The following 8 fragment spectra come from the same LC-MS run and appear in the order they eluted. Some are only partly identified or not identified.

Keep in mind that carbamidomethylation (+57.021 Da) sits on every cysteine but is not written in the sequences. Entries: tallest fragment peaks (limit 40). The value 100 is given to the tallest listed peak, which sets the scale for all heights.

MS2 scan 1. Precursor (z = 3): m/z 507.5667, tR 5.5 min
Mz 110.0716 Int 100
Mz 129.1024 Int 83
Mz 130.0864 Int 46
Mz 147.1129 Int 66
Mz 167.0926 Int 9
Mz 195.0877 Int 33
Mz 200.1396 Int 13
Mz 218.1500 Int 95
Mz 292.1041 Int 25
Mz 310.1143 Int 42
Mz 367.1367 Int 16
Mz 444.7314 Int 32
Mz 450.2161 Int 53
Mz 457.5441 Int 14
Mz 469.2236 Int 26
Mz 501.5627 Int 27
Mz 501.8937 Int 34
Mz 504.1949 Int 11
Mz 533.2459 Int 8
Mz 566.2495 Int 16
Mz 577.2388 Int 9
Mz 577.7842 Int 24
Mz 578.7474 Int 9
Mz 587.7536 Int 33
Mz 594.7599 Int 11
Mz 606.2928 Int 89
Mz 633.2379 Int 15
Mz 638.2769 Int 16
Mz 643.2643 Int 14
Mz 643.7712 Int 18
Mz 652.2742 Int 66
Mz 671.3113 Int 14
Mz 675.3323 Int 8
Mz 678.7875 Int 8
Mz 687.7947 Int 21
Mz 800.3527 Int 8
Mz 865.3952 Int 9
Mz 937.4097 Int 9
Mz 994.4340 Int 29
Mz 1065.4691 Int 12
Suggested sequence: DGHGHEGRAAGEEAK [0.99]
Identified fragments:
| m/z | ion |
|---|---|
| 147.1129 | y1 |
| 218.1500 | y2 |
| 675.3323 | y7 |
| 444.7314 | y9^2+ |
| 577.7842 | y11^2+ |
| 606.2928 | y12^2+ |
| 450.2161 | y13^3+ |
| 469.2236 | y14^3+ |
| 310.1143 | b3 |
| 367.1367 | b4 |
| 504.1949 | b5 |
| 633.2379 | b6 |
| 587.7536 | b12^2+ |
| 652.2742 | b13^2+ |
| 687.7947 | b14^2+ |
| 129.1024 | y1-H2O |
| 130.0864 | y1-NH3 |
| 200.1396 | y2-H2O |
| 292.1041 | b3-H2O |
| 578.7474 | b12-H2O^2+ |
| 643.2643 | b13-H2O^2+ |
| 678.7875 | b14-H2O^2+ |
| 501.5627 | precursor-H2O^3+ |
| 501.8937 | precursor-NH3^3+ |
| 167.0926 | int GH-CO |
| 195.0877 | int GH |
| 110.0716 | immonium H |
| 643.7712 | b13-H2O^2+ M+1 |

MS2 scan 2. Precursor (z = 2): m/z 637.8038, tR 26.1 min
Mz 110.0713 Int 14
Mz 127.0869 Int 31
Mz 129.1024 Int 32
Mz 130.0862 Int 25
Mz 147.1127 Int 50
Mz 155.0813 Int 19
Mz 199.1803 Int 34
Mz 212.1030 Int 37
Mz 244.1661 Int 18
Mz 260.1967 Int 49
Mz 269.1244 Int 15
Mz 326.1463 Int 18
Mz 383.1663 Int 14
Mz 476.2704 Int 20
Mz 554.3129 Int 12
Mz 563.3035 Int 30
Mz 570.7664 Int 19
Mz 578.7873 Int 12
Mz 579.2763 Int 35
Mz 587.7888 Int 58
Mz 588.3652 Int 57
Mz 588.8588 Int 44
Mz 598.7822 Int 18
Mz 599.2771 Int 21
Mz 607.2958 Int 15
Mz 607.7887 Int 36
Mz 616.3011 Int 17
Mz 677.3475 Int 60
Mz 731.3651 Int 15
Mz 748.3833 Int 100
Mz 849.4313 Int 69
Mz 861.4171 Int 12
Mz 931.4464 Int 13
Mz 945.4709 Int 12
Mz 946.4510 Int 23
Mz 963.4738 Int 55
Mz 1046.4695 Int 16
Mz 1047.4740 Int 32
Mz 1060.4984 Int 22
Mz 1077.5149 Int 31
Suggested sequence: (carb)-GPNNTANSSEIK [0.99]
Identified fragments:
| m/z | ion |
|---|---|
| 147.1127 | y1 |
| 260.1967 | y2 |
| 476.2704 | y4 |
| 563.3035 | y5 |
| 677.3475 | y6 |
| 748.3833 | y7 |
| 849.4313 | y8 |
| 963.4738 | y9 |
| 1077.5149 | y10 |
| 587.7888 | y11^2+ |
| 129.1024 | y1-H2O |
| 130.0862 | y1-NH3 |
| 945.4709 | y9-H2O |
| 946.4510 | y9-NH3 |
| 1060.4984 | y10-NH3 |
| 578.7873 | y11-H2O^2+ |
| 579.2763 | y11-NH3^2+ |
| 212.1030 | int PN |
| 326.1463 | int PNN |

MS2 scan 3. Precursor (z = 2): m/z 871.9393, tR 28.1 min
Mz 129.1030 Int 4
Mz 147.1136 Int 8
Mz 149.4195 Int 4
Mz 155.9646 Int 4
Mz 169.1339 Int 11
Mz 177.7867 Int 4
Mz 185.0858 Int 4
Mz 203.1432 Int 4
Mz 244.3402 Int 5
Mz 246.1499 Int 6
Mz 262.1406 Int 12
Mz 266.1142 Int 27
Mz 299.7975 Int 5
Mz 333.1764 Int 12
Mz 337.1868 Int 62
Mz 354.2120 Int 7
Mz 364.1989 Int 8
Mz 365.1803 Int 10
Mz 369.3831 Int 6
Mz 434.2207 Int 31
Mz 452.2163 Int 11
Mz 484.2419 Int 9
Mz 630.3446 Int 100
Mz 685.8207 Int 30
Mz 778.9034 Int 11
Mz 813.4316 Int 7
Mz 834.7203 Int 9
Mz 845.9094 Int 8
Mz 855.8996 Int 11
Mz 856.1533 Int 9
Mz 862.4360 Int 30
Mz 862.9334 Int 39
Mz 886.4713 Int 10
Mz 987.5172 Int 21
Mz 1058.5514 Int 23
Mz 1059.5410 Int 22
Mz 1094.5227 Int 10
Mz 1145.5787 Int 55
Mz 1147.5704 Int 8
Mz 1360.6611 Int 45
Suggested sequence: QGPVSQSATQQPVTADK at M+1 [0.90]
Identified fragments:
| m/z | ion |
|---|---|
| 147.1136 | y1 |
| 262.1406 | y2 |
| 333.1764 | y3 |
| 434.2207 | y4 |
| 630.3446 | y6 |
| 886.4713 | y8 |
| 987.5172 | y9 |
| 1058.5514 | y10 |
| 1145.5787 | y11 |
| 1360.6611 | y13 |
| 778.9034 | y15^2+ |
| 129.1030 | y1-H2O |
| 266.1142 | b3-NH3 |
| 364.1989 | b4-H2O |
| 365.1803 | b4-NH3 |
| 452.2163 | b5-NH3 |
| 1094.5227 | b11-H2O |
| 862.4360 | precursor-H2O^2+ |
| 862.9334 | precursor-NH3^2+ |
| 484.2419 | int PVTAD |

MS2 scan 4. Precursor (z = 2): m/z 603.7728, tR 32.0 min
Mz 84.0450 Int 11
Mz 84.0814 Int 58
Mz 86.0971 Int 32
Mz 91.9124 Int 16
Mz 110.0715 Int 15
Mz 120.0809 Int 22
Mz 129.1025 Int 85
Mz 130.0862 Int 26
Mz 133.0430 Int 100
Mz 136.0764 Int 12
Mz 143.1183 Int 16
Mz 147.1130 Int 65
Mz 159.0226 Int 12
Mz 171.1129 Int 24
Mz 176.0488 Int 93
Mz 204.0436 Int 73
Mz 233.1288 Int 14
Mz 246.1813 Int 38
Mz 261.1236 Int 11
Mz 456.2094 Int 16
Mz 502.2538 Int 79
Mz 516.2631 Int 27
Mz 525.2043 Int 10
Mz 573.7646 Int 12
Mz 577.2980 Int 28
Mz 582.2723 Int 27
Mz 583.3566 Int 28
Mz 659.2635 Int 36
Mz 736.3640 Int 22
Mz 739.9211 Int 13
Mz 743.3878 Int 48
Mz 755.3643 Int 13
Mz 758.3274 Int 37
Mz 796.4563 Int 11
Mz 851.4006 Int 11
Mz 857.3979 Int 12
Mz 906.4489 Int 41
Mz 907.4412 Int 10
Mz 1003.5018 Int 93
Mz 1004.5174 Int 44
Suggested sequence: (carb)-CPYCTHVVK [0.99]
Identified fragments:
| m/z | ion |
|---|---|
| 147.1130 | y1 |
| 246.1813 | y2 |
| 583.3566 | y5 |
| 743.3878 | y6 |
| 906.4489 | y7 |
| 1003.5018 | y8 |
| 502.2538 | y8^2+ |
| 204.0436 | b1 |
| 129.1025 | y1-H2O |
| 130.0862 | y1-NH3 |
| 176.0488 | a1 |
| 233.1288 | int PY-CO |
| 261.1236 | int PY |
| 659.2635 | int PYCTH |
| 758.3274 | int PYCTHV |
| 84.0814 | immonium K-NH3 |
| 110.0715 | immonium H |
| 133.0430 | immonium C(cam) |
| 136.0764 | immonium Y |

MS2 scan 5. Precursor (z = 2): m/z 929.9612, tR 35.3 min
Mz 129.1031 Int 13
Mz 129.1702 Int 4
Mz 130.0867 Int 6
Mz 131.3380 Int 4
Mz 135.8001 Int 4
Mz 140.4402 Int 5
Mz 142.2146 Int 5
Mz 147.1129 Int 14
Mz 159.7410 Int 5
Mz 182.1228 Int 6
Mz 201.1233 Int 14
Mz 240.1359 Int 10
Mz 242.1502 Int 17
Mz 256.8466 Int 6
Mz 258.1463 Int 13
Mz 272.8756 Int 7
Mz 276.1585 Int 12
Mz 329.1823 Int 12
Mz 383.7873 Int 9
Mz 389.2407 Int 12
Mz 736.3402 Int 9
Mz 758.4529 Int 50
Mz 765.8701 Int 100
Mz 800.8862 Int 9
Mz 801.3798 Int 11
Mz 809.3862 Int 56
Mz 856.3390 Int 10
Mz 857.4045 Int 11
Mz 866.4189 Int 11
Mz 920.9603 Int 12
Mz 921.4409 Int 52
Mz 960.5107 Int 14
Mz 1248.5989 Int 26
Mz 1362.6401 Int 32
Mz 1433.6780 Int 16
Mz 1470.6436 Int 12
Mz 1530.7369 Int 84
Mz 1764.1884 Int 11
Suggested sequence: AGLSPANCQSDRVNLEK [0.99]
Identified fragments:
| m/z | ion |
|---|---|
| 147.1129 | y1 |
| 276.1585 | y2 |
| 389.2407 | y3 |
| 758.4529 | y6 |
| 960.5107 | y8 |
| 1248.5989 | y10 |
| 1362.6401 | y11 |
| 1433.6780 | y12 |
| 1530.7369 | y13 |
| 765.8701 | y13^2+ |
| 809.3862 | y14^2+ |
| 242.1502 | b3 |
| 329.1823 | b4 |
| 129.1031 | y1-H2O |
| 130.0867 | y1-NH3 |
| 258.1463 | y2-H2O |
| 920.9603 | precursor-H2O^2+ |
| 921.4409 | precursor-NH3^2+ |
| 201.1233 | int LS |

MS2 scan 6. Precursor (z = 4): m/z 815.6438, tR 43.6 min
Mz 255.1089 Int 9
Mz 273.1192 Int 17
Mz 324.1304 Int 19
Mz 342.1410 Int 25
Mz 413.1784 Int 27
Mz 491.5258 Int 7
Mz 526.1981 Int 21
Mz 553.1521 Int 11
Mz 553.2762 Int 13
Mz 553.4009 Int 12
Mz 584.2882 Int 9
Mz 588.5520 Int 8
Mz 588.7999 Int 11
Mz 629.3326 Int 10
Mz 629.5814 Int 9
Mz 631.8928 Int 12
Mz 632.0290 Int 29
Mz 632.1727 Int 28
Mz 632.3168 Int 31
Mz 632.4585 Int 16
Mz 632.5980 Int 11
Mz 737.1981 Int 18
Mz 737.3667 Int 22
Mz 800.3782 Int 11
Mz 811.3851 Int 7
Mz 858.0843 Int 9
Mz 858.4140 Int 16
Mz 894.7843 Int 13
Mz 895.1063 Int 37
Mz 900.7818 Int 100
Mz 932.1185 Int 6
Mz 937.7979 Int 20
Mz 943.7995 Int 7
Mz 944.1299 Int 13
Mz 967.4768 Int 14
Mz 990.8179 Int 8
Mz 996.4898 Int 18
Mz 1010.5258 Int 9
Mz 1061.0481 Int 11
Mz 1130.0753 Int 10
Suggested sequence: (carb)-GATSAEPGSSNHTNMGNLAVLSQGNTSSSRRK [0.60]
Identified fragments:
| m/z | ion |
|---|---|
| 1010.5258 | y19^2+ |
| 1061.0481 | y20^2+ |
| 900.7818 | y26^3+ |
| 943.7995 | y27^3+ |
| 967.4768 | y28^3+ |
| 996.4898 | y29^3+ |
| 273.1192 | b3 |
| 255.1089 | b3-H2O |
| 342.1410 | b4-H2O |
| 413.1784 | b5-H2O |
| 811.3851 | precursor-NH3^4+ |
| 944.1299 | y27^3+ M+1 |

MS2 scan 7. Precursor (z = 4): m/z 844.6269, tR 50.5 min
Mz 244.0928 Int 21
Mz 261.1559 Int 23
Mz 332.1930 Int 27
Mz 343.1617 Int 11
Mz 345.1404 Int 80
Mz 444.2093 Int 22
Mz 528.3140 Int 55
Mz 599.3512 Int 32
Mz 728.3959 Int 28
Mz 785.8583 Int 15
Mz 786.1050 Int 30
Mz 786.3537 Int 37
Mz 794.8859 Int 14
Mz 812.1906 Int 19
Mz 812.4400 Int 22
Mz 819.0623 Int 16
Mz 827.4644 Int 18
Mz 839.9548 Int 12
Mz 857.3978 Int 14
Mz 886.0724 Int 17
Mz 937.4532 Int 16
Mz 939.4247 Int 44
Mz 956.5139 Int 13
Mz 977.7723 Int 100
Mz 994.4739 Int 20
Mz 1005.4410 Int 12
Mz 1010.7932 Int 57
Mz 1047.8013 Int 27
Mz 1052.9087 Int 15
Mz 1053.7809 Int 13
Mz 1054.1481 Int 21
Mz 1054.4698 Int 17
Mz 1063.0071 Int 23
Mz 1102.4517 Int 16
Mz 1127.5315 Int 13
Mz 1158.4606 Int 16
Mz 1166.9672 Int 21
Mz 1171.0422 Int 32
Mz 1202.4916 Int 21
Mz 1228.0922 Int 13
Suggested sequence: TDQVDCSDLSEHNGLDREESMEVEAPVANK at M+1 [0.90]
Identified fragments:
| m/z | ion |
|---|---|
| 261.1559 | y2 |
| 332.1930 | y3 |
| 528.3140 | y5 |
| 599.3512 | y6 |
| 728.3959 | y7 |
| 827.4644 | y8 |
| 956.5139 | y9 |
| 794.8859 | y14^2+ |
| 937.4532 | y17^2+ |
| 994.4739 | y18^2+ |
| 1063.0071 | y19^2+ |
| 1127.5315 | y20^2+ |
| 1171.0422 | y21^2+ |
| 886.0724 | y24^3+ |
| 939.4247 | y25^3+ |
| 977.7723 | y26^3+ |
| 1010.7932 | y27^3+ |
| 345.1404 | b3 |
| 444.2093 | b4 |
| 244.0928 | int DQ |
| 343.1617 | int DQV |

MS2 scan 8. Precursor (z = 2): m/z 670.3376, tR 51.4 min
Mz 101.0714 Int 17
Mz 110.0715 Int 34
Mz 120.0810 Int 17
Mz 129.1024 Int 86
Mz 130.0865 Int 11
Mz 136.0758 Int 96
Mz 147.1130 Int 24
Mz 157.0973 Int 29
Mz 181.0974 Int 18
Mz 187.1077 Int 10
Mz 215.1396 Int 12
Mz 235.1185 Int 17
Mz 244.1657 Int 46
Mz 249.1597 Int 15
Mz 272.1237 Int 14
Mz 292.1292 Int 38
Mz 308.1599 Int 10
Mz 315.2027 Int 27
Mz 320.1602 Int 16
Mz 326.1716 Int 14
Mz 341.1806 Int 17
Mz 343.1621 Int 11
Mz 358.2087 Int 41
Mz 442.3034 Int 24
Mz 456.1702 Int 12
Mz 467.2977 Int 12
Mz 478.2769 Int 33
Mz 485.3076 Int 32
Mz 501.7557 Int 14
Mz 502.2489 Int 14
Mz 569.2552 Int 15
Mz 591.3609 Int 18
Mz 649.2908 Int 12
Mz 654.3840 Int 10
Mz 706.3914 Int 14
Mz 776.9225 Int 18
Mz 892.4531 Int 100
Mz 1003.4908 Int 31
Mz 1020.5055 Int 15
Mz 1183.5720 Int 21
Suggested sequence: (carb)-IYQGEDLPHPK [0.99]
Identified fragments:
| m/z | ion |
|---|---|
| 147.1130 | y1 |
| 244.1657 | y2 |
| 478.2769 | y4 |
| 591.3609 | y5 |
| 706.3914 | y6 |
| 892.4531 | y8 |
| 1020.5055 | y9 |
| 1183.5720 | y10 |
| 157.0973 | b1 |
| 320.1602 | b2 |
| 130.0865 | y1-NH3 |
| 1003.4908 | y9-NH3 |
| 501.7557 | y9-H2O^2+ |
| 502.2489 | y9-NH3^2+ |
| 129.1024 | a1 |
| 235.1185 | int PH |
| 292.1292 | int YQ |
| 326.1716 | int DLP |
| 101.0714 | immonium Q |
| 110.0715 | immonium H |
| 136.0758 | immonium Y |

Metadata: This one is from Homo sapiens. Experimental condition: strain: U2OS; treatment: untreated; time: 0 h; extract: His10-SUMO-2 conjugate purification (denaturing). The digest was prepared with trypsin. Dissociation method: HCD.